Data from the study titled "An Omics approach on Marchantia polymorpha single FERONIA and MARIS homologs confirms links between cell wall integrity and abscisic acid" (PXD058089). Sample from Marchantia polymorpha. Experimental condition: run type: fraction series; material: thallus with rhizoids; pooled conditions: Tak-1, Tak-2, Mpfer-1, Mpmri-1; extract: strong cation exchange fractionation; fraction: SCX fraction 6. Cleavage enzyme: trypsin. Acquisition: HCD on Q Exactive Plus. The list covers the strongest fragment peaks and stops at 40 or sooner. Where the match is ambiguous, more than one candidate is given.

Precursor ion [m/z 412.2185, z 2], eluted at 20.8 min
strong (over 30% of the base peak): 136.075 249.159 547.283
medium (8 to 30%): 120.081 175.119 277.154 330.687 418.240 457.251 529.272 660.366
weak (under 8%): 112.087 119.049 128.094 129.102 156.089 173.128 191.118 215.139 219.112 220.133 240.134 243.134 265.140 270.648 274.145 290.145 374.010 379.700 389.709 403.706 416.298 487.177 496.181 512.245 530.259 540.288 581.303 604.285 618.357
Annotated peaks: {"y1 +R": 175.119, "y2 +D": 290.145, "y5 +LGS": 547.283, "y5++": 274.145, "b2 +LY": 277.154, "y5-H2O": 529.272, "y5-NH3": 530.259, "y5-H2O++": 265.140, "a2": 249.159, "parent-NH3++": 403.706, "imm R-NH3": 112.087, "imm Y": 136.075}
Leading candidate: LYLGSDR
Probability correct: 0.35
Next best: other, probability 0.65
Neutral mass: 822.422 Da